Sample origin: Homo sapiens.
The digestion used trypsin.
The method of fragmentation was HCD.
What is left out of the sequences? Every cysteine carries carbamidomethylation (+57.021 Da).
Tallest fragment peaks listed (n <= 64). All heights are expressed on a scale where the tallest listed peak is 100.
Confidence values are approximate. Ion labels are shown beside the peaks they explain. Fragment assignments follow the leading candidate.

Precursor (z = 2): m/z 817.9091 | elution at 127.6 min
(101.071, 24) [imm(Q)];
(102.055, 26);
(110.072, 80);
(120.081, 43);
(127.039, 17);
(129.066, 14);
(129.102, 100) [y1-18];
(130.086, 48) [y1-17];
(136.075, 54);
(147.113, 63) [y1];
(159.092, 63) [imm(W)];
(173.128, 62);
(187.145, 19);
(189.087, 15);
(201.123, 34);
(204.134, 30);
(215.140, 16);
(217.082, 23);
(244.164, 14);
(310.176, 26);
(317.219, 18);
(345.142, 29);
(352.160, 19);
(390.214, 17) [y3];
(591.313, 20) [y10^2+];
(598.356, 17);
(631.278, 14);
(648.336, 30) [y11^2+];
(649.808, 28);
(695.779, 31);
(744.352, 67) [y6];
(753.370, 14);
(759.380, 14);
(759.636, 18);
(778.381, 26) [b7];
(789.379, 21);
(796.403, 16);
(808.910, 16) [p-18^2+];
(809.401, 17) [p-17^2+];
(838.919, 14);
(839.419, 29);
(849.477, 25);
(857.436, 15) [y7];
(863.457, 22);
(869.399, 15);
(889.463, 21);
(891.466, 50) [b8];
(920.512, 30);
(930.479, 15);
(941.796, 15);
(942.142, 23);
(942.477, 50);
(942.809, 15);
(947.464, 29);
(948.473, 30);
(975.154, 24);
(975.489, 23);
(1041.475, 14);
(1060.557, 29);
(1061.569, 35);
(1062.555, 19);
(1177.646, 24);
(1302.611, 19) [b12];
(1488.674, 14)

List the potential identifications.
1. [Gln->pyro-Glu]-QLDNPARIPPCGWK	firm

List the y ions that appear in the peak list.
y1, y3, y6, y7, y10 and y11.